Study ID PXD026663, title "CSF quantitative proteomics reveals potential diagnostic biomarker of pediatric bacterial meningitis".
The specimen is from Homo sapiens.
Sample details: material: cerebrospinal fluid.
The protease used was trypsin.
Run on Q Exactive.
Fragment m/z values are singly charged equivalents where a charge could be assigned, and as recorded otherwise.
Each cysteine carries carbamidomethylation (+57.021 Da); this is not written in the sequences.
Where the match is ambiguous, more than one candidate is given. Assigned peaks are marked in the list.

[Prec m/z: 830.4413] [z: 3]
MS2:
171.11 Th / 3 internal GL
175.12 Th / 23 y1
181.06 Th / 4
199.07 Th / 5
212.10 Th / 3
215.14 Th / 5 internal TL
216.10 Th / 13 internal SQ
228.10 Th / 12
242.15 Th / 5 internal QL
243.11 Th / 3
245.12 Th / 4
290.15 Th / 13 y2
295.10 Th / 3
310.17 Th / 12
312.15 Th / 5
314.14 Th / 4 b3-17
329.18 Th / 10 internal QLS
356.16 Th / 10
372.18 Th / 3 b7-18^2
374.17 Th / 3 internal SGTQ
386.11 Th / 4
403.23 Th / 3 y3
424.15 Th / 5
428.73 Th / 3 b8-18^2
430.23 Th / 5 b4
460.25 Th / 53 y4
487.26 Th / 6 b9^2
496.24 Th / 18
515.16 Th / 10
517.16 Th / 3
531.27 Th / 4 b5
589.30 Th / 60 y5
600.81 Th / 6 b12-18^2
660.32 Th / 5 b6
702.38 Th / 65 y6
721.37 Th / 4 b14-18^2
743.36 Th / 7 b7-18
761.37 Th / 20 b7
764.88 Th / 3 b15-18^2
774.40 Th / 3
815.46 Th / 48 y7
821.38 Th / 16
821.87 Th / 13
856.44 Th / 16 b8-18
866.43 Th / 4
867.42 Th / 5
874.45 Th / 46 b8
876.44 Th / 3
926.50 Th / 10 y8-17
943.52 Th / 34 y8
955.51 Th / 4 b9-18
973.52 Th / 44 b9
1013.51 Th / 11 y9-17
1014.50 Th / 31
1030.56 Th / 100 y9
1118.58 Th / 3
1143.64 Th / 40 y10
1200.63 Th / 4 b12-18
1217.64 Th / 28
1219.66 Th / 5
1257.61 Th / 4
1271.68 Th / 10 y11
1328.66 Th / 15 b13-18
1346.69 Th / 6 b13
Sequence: KSDVTETLVSGTQLSQLIEGLDR
P(correct): 0.99
Lower-ranked matches: none found
Calculated mass: 2488.3021 Da
Cleavages seen: 17 of 22
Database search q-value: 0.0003
From protein: Neogenin (NEO1, Q92859)
Measured neutral mass: 2488.302 Da